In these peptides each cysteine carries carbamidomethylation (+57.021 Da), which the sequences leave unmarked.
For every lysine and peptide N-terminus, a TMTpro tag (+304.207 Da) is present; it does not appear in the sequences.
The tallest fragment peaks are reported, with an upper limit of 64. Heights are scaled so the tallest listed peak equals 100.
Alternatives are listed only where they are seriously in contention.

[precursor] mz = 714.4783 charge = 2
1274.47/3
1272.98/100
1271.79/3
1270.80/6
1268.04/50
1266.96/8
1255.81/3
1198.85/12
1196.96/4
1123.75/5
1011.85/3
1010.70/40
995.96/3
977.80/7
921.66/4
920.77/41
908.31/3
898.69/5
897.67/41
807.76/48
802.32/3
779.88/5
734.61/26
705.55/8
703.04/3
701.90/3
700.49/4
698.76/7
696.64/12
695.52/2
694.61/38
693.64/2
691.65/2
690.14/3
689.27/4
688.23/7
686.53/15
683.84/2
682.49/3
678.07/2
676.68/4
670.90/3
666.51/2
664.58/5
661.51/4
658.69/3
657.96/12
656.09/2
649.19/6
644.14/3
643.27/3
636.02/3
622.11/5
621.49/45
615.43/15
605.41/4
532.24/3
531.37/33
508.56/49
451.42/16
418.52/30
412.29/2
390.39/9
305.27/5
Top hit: LLYILGK, confident, 99%
Formula: C57[13C]14H120N10[15N]4O15 | Mass error: +0.8 ppm | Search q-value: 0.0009 | Observed mass: 1426.942 Da | Order not shown by the fragments: none
Annotated peaks: 390.39: a(1), 418.52: b(1), 451.42: y(1), 508.56: y(2), 531.37: b(2), 532.24: b(2) iso1, 621.49: y(3), 666.51: a(3), 676.68: b(3)-H2O, 694.61: b(3), 695.52: b(3) iso1, 705.55: parent-H2O++, 734.61: y(4), 807.76: b(4), 897.67: y(5), 898.69: y(5) iso1, 920.77: b(5), 921.66: b(5) iso1, 977.80: b(6), 1010.70: y(6), 1011.85: y(6) iso1

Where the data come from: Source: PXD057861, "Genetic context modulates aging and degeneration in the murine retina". Organism(s): Mus musculus. Experimental condition: material: retina; mixed conditions: nine mouse strains at 4, 12 and 18 months, both sexes, plus pooled carrier channel. Enzyme used for proteolysis: trypsin. Data were collected with CID fragmentation on Orbitrap Eclipse. The fragment scans are low resolution (about ±0.5 m/z).